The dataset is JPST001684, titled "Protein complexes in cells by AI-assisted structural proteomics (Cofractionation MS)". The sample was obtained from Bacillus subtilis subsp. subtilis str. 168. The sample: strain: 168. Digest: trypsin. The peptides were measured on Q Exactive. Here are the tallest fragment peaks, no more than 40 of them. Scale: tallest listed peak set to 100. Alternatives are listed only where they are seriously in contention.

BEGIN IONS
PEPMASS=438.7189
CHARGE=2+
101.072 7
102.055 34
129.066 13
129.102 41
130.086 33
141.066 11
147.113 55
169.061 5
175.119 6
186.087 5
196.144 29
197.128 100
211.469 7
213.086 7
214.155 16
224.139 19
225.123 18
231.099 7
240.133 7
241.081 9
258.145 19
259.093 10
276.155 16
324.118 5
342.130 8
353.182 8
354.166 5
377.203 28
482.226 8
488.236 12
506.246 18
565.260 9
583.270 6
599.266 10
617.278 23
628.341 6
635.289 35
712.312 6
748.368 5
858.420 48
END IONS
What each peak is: y1 = 147.11 | y2 = 276.16 | y3 = 377.20 | y4 = 506.25 | y5 = 635.29 | y6 = 748.37 | y1-H2O = 129.10 | y1-NH3 = 130.09 | y2-H2O = 258.15 | y4-H2O = 488.24 | y5-H2O = 617.28 | b2-H2O = 224.14 | b2-NH3 = 225.12 | b3-H2O = 353.18 | b3-NH3 = 354.17 | b4-H2O = 482.23 | b5-H2O = 583.27 | b6-H2O = 712.31 | a1 = 101.07 | a2 = 214.16 | int(ET-H2O) = 213.09 | int(ET) = 231.10 | int(EE-H2O) = 241.08 | int(EE) = 259.09 | Imm-E = 102.06
Assignment: QLEETEK (very high, 99%)
PTMs: none; Protein's organism: Bacillus subtilis; Observed mass: 875.423 Da; Stretches of unproven order: none